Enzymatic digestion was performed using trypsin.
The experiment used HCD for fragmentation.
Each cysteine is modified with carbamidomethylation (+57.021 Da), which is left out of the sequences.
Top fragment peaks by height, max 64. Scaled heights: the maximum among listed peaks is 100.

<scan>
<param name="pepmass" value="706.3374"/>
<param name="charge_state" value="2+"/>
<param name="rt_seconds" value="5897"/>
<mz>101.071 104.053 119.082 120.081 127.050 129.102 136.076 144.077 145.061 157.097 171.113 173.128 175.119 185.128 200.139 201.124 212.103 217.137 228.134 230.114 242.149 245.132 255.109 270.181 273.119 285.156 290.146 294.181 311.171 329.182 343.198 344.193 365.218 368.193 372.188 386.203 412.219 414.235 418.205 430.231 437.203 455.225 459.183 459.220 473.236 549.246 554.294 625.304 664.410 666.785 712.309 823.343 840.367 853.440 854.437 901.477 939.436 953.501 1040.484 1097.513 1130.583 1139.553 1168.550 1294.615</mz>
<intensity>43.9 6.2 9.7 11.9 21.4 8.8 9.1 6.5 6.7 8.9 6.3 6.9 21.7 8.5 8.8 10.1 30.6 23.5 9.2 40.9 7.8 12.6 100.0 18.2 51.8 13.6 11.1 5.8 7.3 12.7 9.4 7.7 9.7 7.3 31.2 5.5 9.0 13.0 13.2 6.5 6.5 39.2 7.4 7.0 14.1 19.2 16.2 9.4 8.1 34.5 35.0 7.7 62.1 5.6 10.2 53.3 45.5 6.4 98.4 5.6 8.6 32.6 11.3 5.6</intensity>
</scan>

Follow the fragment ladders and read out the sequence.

The precursor, m/z 706.3374 with charge state 2+, has neutral mass 1410.660 Da.

y series, C-terminal end first, starting from the mass of water plus a proton (19.018):
y1 175.119: +156.101 = R
y2 290.146: +115.027 = D
y3 418.205: +128.059 = Q
y4 549.246: +131.041 = M
y5 712.309: +163.063 = Y
y6 840.367: +128.058 = Q
y7 939.436: +99.069 = V
y8 1040.484: +101.048 = T
y9 1139.553: +99.069 = V
How far from the last y ion to MH+? 272.11 = an unread stretch

Starting from a proton (1.007), the b series reads from the N-terminus:
b 145.061: +144.054 = maybe G + S; order not shown
b 273.119: +128.058 = Q
b 372.188: +99.069 = V
b 473.236: +101.048 = T

So far the sequence reads (144.054 Da)QVTVQYMQDR, with masses in place of the unread parts.

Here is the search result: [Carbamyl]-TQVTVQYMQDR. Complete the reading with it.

Gap 144.054 -> [Carbamyl]-T (144.053)
The whole peptide comes to 1410.656 Da, against 1410.660 measured.

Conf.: almost certain
Fragment ions: 101.07 is imm Q, 104.05 is imm M, 136.08 is imm Y, 145.06 is b1, 173.13 is internal VT-28, 175.12 is y1, 200.14 is internal QV-28, 201.12 is internal VT, 228.13 is internal QV, 255.11 is b2-18, 273.12 is b2, 290.15 is y2, 311.17 is internal QVT-18, 329.18 is internal QVT, 344.19 is a3, 372.19 is b3, 418.21 is y3, 455.23 is b4-18, 473.24 is b4, 549.25 is y4, 554.29 is b5-18, 625.30 is y10-18^2, 712.31 is y5, 823.34 is y6-17, 840.37 is y6, 939.44 is y7, 1040.48 is y8, 1139.55 is y9